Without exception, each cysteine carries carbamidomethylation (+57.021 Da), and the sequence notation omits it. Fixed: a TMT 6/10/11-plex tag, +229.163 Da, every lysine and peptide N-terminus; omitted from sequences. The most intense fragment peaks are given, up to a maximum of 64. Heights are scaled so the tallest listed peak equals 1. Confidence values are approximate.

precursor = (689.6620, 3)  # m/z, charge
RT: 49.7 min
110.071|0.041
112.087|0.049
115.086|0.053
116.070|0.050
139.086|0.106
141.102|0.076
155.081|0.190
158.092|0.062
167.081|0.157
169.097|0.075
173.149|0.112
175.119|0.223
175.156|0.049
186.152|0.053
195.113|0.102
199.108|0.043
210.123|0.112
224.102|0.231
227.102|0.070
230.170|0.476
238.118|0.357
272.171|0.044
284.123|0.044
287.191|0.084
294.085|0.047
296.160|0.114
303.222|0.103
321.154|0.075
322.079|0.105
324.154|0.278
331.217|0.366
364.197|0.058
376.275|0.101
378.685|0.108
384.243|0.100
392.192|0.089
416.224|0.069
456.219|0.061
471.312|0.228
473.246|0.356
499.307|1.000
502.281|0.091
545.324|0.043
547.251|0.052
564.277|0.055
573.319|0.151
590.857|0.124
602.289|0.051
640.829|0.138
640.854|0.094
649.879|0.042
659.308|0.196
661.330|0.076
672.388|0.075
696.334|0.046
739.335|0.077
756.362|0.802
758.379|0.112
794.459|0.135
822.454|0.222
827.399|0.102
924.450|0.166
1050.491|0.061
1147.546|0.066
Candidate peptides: {"TPAPPEPGS[+79.9663]PAPGEGPSGR": "99%"}
PTMs: phosphorylation on S9
Formula: C83[13C]4H137N23[15N]O32P
Mass error: -1.5 ppm
Protein: TCF3 fusion partner (TFPT, P0C1Z6)
Protein positions: 172-190
Taxon: Homo sapiens
Order not shown by the fragments: P2-A3, P4-E6, P7-S9, P16-G18
Peak annotations: {"499.307": "b3", "756.362": "y8", "230.170": "tag ion", "331.217": "b1", "473.246": "y5", "324.154": "int PPE", "471.312": "a3", "175.119": "y1", "822.454": "b6", "659.308": "y7", "155.081": "int PG", "924.450": "y10", "794.459": "a6", "378.685": "y8++", "322.079": "int PGS[+79.9663]", "303.222": "a1", "195.113": "int PP", "827.399": "y9", "739.335": "y8-NH3", "141.102": "int PA-CO", "169.097": "int PA", "321.154": "y7-H2O++", "227.102": "int PE", "416.224": "y4", "1147.546": "y13-H3PO4", "158.092": "y1-NH3", "456.219": "y5-NH3", "1050.491": "y12-H3PO4", "602.289": "y6", "112.087": "imm(R-NH3)", "284.123": "int EPG", "199.108": "int PE-CO"}

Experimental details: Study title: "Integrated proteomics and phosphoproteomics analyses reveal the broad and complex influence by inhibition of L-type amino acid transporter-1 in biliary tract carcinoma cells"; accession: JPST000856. The biological source of the sample is Homo sapiens. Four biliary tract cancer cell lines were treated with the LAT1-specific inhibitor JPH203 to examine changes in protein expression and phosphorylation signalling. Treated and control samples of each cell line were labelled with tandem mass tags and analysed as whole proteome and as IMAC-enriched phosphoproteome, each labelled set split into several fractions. Experimental condition: strain: HuCCT1; material: biliary tract cancer cells; extract: IMAC phosphopeptide enrichment. The digest was prepared with trypsin. The spectra were recorded on Q Exactive.